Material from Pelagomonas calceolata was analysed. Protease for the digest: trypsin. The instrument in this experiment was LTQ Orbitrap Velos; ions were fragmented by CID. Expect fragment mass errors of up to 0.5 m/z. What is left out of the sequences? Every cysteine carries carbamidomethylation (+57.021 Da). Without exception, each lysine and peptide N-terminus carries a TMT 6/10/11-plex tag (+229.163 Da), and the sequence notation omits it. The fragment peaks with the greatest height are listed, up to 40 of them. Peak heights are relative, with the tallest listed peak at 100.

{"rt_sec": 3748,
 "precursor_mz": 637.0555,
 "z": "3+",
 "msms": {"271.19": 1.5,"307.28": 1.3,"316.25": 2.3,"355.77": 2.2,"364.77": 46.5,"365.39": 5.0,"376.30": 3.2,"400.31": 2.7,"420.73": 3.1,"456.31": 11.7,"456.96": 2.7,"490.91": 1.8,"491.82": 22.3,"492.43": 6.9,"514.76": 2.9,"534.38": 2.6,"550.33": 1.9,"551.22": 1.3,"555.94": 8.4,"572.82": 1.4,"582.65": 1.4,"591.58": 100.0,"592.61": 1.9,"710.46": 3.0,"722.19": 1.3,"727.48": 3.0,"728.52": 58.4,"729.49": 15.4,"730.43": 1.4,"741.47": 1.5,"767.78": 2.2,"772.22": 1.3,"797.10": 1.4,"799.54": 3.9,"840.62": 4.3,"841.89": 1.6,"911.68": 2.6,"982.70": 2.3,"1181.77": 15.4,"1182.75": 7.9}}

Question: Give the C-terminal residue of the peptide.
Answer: That is lysine (K).

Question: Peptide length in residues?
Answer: Number of residues: 15.

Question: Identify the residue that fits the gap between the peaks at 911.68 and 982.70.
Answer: With a residue mass of 71.04, alanine (A) matches the gap of 71.02.

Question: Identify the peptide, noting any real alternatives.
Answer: {"GLLDIVAAQAPPGTK": "firm, 99%"}

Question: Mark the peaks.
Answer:
591.58 → b10^2
728.52 → y5
364.77 → y5^2
491.82 → b8^2
729.49 → y5 isotope
1181.77 → b10
456.31 → b7^2
555.94 → b9^2
1182.75 → b10 isotope
840.62 → b6
799.54 → y6
376.30 → y1
710.46 → y5-H2O
400.31 → b2
534.38 → y3
911.68 → b7
982.70 → b8
316.25 → y4^2
767.78 → b14^2

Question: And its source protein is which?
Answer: Uncharacterized protein (PECAL_1P28580, A0A8J2WTA4), residues 199 to 213.

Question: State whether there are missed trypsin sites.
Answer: None were missed.

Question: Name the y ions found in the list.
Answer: y1, y3, y4, y5 and y6.